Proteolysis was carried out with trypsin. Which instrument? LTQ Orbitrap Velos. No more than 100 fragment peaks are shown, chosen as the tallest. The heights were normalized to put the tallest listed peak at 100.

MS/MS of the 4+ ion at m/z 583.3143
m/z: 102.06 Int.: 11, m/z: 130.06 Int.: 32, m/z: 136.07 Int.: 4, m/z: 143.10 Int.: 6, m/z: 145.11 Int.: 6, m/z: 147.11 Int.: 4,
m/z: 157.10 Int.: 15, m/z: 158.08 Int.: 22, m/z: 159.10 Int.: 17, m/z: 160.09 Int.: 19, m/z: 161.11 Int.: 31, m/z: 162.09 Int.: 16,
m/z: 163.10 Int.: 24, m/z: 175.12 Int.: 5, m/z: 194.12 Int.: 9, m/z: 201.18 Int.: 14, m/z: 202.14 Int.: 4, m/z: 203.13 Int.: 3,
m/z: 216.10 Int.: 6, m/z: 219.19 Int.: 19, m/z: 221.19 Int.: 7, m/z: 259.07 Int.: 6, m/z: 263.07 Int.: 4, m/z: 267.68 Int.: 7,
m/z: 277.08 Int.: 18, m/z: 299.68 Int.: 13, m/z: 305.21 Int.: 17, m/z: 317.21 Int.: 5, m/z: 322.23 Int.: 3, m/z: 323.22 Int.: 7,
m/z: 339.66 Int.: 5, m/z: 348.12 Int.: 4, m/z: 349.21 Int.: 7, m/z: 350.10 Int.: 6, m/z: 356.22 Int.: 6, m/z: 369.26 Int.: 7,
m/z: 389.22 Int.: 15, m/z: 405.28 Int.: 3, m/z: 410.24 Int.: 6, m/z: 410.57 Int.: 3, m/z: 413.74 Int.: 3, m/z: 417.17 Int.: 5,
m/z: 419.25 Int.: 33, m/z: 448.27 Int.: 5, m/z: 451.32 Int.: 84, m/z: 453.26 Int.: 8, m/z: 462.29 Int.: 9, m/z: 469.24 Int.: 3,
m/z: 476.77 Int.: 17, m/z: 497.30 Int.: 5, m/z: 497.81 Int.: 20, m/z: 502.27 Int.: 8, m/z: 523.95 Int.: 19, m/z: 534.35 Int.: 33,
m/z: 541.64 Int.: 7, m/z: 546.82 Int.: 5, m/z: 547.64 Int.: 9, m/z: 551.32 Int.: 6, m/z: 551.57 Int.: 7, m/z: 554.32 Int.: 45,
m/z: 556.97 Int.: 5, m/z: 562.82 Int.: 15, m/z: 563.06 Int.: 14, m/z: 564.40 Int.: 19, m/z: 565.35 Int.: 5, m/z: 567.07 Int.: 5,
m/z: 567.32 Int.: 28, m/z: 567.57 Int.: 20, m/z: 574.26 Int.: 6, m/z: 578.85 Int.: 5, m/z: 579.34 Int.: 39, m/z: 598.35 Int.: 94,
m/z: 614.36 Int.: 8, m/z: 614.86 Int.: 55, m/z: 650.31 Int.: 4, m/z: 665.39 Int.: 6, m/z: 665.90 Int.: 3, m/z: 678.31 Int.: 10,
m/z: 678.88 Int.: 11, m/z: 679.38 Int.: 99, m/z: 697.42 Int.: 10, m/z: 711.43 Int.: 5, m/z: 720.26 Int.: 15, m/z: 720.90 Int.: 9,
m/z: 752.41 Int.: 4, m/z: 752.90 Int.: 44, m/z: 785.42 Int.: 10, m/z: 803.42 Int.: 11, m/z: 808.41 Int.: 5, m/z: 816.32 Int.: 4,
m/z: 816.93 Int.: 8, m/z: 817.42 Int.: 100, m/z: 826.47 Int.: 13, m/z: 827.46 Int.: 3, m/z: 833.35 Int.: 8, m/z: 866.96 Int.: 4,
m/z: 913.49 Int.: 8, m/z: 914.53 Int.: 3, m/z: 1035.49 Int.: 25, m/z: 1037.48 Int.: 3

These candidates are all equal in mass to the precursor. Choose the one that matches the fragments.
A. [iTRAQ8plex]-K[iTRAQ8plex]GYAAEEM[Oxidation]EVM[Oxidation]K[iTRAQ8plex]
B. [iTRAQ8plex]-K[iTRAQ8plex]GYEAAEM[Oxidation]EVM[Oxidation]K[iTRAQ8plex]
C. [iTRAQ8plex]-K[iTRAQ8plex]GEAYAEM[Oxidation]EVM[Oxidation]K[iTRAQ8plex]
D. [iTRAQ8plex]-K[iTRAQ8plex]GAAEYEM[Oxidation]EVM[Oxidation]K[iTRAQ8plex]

Answer: C ([iTRAQ8plex]-K[iTRAQ8plex]GEAYAEM[Oxidation]EVM[Oxidation]K[iTRAQ8plex]). b and y ions matched to peaks: 13 for A, 14 for B, 16 for C and 13 for D.

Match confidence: high
Matched peaks: 102.06 imm(E), 136.07 imm(Y), 259.07 int. EM[Oxidation]-H2O, 267.68 y2-CH4SO++, 277.08 int. EM[Oxidation], 299.68 y2++, 305.21 whole tag, 317.21 y3-CH4SO++, 348.12 int. AEM[Oxidation], 349.21 y3++, 369.26 b1++, 413.74 y4++, 451.32 y1, 462.29 b3++, 497.81 b4++, 534.35 y2-CH4SO, 567.32 p-CH4SO++++, 567.57 p-CH4SO++++ 13C, 579.34 b5++, 598.35 y2, 614.86 b6++, 679.38 b7++, 697.42 y3, 752.90 b8++, 808.41 b9-H2O++, 817.42 b9++, 826.47 y4, 866.96 b10++